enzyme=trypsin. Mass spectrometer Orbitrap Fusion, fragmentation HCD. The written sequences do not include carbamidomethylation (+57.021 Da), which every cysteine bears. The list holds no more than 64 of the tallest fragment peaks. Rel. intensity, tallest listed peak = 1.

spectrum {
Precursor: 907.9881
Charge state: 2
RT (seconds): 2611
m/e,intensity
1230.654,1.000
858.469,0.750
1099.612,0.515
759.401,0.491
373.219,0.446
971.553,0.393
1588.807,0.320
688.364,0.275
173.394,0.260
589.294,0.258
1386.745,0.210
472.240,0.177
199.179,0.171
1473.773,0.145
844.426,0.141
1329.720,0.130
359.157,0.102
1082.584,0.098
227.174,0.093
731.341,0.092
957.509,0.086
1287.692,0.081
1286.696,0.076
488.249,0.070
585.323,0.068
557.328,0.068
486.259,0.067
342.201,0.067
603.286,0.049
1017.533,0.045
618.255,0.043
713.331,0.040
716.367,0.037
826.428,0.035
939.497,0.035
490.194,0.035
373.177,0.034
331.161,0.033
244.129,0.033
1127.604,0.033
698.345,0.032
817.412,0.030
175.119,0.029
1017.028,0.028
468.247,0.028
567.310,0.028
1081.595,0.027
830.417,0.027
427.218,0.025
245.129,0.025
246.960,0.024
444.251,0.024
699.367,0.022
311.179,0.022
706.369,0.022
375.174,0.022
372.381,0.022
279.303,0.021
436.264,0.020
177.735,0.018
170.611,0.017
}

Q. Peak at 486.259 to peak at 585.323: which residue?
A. A difference of 99.064 is observed; it matches valine (V), residue mass 99.068.

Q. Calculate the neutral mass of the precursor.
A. 1813.962 Da; that is (m/z − 1.00728) times 2.

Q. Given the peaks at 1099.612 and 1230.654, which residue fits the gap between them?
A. Spacing 131.042 -> methionine (M), residue mass 131.040.

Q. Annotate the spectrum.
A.
175.119 → y1
199.179 → a2
227.174 → b2
244.129 → int(SGV)
342.201 → b3
359.157 → int(DSGV)
373.219 → y3
468.247 → b5-H2O
486.259 → b5
488.249 → y4
557.328 → a6
567.310 → b6-H2O
585.323 → b6
589.294 → y5
688.364 → y6
716.367 → b7
759.401 → y7
844.426 → b8
858.469 → y8
939.497 → b9-H2O
957.509 → b9
971.553 → y9
1081.595 → y10-H2O
1082.584 → y10-NH3
1099.612 → y10
1127.604 → b11
1230.654 → y11
1329.720 → y12
1386.745 → y13
1473.773 → y14
1588.807 → y15

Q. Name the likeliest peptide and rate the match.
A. LIDSGVMQIVAVTDPTR
Chance of being right: 0.99